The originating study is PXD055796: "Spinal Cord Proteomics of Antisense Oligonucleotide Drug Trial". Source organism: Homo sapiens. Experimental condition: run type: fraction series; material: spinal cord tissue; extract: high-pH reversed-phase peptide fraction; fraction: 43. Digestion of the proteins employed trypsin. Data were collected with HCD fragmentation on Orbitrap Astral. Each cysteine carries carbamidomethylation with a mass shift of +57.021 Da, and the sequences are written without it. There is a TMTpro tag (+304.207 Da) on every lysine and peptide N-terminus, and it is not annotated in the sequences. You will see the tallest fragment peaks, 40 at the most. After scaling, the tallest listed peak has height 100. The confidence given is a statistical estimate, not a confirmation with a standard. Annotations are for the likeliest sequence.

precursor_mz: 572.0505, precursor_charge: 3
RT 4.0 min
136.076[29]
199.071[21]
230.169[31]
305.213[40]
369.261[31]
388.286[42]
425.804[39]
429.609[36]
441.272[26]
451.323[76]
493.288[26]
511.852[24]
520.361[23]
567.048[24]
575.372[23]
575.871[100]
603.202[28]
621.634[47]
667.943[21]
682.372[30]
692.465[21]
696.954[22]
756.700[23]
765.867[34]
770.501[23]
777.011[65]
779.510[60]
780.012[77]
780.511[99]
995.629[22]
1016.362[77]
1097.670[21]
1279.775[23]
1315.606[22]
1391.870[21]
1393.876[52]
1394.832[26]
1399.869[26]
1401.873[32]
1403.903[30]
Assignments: 451.323 = y1 +K; 692.465 = y3 +QI; 369.261 = b1++ +K; 425.804 = b2++ +I; 511.852 = b4++ +TA; 575.871 = b5++ +Q; 305.213 = cleaved tag
Interpretation: KITAQIK
How sure: 0.45
Alternatives: KLTAQLK 0.45
These differ only by I and L, which have the same mass.